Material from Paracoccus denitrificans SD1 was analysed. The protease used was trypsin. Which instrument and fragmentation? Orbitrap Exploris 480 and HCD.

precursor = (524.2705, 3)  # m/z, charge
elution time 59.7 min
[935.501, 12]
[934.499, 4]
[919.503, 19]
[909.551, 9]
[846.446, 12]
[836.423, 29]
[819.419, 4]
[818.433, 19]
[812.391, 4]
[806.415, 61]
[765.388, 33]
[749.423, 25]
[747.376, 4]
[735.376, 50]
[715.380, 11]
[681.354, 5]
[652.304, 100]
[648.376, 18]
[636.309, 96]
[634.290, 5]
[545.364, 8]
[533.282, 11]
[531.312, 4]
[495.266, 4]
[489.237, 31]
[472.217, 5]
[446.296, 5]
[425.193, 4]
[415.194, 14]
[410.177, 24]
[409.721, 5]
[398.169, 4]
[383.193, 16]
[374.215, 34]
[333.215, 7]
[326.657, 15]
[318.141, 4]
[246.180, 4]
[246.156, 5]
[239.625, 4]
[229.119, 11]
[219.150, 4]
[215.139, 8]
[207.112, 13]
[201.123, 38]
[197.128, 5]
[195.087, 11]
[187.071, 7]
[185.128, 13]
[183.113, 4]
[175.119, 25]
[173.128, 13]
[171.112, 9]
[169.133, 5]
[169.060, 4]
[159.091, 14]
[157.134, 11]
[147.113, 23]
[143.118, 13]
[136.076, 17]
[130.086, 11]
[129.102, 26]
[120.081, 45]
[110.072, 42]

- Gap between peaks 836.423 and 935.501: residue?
  The residue mass of valine (V) is 99.068, which matches the gap of 99.078.

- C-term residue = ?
  Arginine, R.

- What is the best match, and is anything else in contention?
  HGTNLEIAVFDQAR
Posterior probability: 99%

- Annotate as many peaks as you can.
  175.12 (y1 +R), 246.16 (y2 +A), 374.22 (y3 +Q), 489.24 (y4 +D), 636.31 (y5 +F), 735.38 (y6 +V), 806.42 (y7 +A), 919.50 (y8 +I), 195.09 (b2 +HG), 410.18 (b4 +TN), 652.30 (b6 +LE), 326.66 (b6²⁺), 765.39 (b7 +I), 383.19 (b7²⁺), 836.42 (b8 +A), 935.50 (b9 +V), 472.22 (y4-NH3), 634.29 (b6-H2O), 318.14 (b6-NH3²⁺), 747.38 (b7-H2O), 143.12 (internal AV-CO), 157.13 (internal IA-CO), 171.11 (internal AV), 185.13 (internal IA), 110.07 (Imm-H), 120.08 (Imm-F)

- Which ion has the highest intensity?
  The annotation at m/z 652.304 is b6, which stands for the first 6 residues (HGTNLE), charge 1+.

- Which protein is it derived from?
  ABC transporter related protein (Pden_3652, A1B875), residues 341 to 354.